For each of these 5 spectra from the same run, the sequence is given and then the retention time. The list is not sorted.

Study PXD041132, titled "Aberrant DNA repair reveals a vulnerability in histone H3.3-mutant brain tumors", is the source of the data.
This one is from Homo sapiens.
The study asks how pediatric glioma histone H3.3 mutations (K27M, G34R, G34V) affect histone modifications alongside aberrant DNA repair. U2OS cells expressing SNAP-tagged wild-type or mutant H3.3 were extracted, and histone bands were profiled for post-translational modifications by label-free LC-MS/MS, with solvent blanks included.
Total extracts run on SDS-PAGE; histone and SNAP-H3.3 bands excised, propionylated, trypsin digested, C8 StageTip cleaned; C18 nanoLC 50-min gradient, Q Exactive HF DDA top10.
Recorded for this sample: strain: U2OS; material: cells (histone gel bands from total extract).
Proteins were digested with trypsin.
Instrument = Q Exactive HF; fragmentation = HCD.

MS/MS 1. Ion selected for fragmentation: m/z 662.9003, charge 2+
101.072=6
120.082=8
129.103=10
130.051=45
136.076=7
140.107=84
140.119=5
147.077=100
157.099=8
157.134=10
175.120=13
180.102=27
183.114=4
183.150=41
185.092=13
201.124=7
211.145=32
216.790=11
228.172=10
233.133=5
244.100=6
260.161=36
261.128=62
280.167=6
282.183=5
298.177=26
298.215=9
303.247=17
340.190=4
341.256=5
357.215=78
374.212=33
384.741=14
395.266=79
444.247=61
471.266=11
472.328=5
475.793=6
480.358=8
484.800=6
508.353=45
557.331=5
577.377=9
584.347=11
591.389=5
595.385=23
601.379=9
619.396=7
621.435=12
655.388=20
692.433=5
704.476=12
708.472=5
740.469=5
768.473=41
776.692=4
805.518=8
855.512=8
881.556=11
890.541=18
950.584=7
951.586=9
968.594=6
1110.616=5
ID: IM[Oxidation]IPLK[Propionyl]ISPLQ
Conf.: 90%
Peak annotations: imm Q 101.072, y1-NH3 130.051, y1 147.077, int SP-CO 157.099, int IS-H2O 183.114, int IP-CO 183.150, int SP 185.092, int IS 201.124, int IP 211.145, a2 233.133, y2 260.161, b2 261.128, int ISP-H2O 280.167, int ISP 298.177, int LK[Propionyl] 298.215, y3-NH3 340.190, y3 357.215, b3 374.212, b6(2+) 384.741, int PLK[Propionyl] 395.266, y4 444.247, b4 471.266, b8-H2O(2+) 475.793, b8(2+) 484.800, int IPLK[Propionyl] 508.353, y5 557.331, b5 584.347, int PLK[Propionyl]IS 595.385, int PLK[Propionyl]ISP 692.433, b6-CH4SO 704.476, b6 768.473, b7 881.556, b8-H2O 950.584, y8 951.586, b8 968.594
Eluted at 65.8 min

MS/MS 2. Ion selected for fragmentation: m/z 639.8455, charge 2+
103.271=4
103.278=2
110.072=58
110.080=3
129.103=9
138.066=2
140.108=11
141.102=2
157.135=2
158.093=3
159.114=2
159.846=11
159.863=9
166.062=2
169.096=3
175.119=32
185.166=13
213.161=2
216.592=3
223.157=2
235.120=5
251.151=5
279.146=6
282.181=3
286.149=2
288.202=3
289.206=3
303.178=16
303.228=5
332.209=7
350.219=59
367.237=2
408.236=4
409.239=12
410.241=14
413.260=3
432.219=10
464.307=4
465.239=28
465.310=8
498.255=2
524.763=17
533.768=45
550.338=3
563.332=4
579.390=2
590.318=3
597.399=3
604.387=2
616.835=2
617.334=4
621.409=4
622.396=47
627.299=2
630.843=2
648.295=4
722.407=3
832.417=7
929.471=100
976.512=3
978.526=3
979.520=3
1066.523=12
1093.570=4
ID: VIHPK[Propionyl]TDEQR
Conf.: 90%
Peak annotations: imm H 110.072, y1-NH3 158.093, y1 175.119, a2 185.166, b2 213.161, int IH-CO 223.157, int HP 235.120, int IH 251.151, int PK[Propionyl] 282.181, y2-NH3 286.149, y2 303.178, b3-H2O 332.209, b3 350.219, y3 432.219, y7(2+) 465.239, int PK[Propionyl]TD 498.255, y8-H2O(2+) 524.763, y8(2+) 533.768, int PK[Propionyl]TDE 627.299, parent-H2O(2+) 630.843, y5 648.295, y6 832.417, y7 929.471, b8 976.512, y8 1066.523
Eluted at 32.5 min

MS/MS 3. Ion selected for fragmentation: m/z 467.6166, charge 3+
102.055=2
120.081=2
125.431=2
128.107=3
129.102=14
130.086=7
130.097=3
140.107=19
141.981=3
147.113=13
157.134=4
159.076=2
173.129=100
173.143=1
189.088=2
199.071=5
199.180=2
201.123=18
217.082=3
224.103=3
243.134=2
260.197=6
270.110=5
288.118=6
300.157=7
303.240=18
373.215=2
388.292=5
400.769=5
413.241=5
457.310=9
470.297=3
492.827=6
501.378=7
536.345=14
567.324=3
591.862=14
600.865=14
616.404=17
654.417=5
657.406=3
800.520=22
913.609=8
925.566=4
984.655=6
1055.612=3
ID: SLESALK[Propionyl]DLKIK
Conf.: 90%
Peak annotations: imm E 102.055, y1-H2O 129.102, y1-NH3 130.086, y1 147.113, int SA 159.076, a2 173.129, int ES-CO 189.088, int ES-H2O 199.071, b2 201.123, int ES 217.082, int LE 243.134, y2 260.197, int ESA-H2O 270.110, int ESA 288.118, int K[Propionyl]D 300.157, y3 388.292, y6(2+) 400.769, int LK[Propionyl]D 413.241, y7(2+) 457.310, int DLKI 470.297, y8(2+) 492.827, y4 501.378, y9(2+) 536.345, y10-H2O(2+) 591.862, y10(2+) 600.865, y5 616.404, y11(2+) 657.406, y6 800.520, y7 913.609, y8 984.655
Eluted at 58.9 min

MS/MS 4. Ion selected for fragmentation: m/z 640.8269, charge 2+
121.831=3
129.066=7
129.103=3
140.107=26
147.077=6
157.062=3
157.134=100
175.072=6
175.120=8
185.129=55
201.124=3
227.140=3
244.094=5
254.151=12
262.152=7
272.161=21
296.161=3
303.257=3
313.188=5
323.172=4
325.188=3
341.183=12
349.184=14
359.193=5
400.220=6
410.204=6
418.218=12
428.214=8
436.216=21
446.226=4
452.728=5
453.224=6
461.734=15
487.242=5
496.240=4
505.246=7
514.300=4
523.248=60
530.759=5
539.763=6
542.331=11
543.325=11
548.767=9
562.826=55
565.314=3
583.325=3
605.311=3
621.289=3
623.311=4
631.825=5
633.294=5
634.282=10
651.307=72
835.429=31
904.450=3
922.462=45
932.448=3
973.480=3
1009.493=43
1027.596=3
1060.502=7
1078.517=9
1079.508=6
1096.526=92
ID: ALSSSK[Propionyl]QSSSSR
Conf.: 90%
Peak annotations: int SS-CO 147.077, int SS-H2O 157.062, a2 157.134, int SS 175.072, y1 175.120, b2 185.129, int LS 201.124, b3-H2O 254.151, y2 262.152, b3 272.161, int K[Propionyl]Q 313.188, b4-H2O 341.183, y3 349.184, b4 359.193, int SK[Propionyl]Q 400.220, y7(2+) 418.218, b5-H2O 428.214, y4 436.216, b5 446.226, y8-H2O(2+) 452.728, y8-NH3(2+) 453.224, y8(2+) 461.734, y9-H2O(2+) 496.240, y9(2+) 505.246, y5 523.248, y10-H2O(2+) 539.763, y10(2+) 548.767, y11(2+) 605.311, parent-H2O(2+) 631.825, y6-H2O 633.294, y6-NH3 634.282, y6 651.307, y7 835.429, y8-H2O 904.450, y8 922.462, y9 1009.493, y10-H2O 1078.517, y10-NH3 1079.508, y10 1096.526
Eluted at 28.8 min

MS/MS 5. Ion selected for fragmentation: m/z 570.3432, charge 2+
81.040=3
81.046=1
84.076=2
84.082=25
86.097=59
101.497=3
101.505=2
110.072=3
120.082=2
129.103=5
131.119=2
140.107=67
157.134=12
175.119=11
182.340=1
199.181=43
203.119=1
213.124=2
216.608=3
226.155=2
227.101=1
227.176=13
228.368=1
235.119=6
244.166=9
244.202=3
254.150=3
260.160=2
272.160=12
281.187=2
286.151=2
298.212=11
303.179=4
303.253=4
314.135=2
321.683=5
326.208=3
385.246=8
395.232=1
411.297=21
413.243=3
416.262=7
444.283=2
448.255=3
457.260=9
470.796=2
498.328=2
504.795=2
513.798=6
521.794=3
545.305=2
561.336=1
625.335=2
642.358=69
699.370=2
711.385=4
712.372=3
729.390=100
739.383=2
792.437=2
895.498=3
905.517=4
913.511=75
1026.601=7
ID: ILK[Propionyl]SPEIQR
Conf.: 90%
Peak annotations: imm L/I 86.097, y1 175.119, a2 199.181, int PE 227.101, b2 227.176, int K[Propionyl]S-CO 244.166, int K[Propionyl]S-H2O 254.150, int K[Propionyl]S 272.160, y2-NH3 286.151, int LK[Propionyl] 298.212, y2 303.179, int SPE 314.135, y5(2+) 321.683, int LK[Propionyl]S 385.246, b3 411.297, y3 416.262, y7-H2O(2+) 448.255, y7(2+) 457.260, b4 498.328, y8-H2O(2+) 504.795, y8(2+) 513.798, y4 545.305, parent-H2O(2+) 561.336, y5-NH3 625.335, y5 642.358, y6-H2O 711.385, y6 729.390, y7-H2O 895.498, y7 913.511, y8 1026.601
Eluted at 43.8 min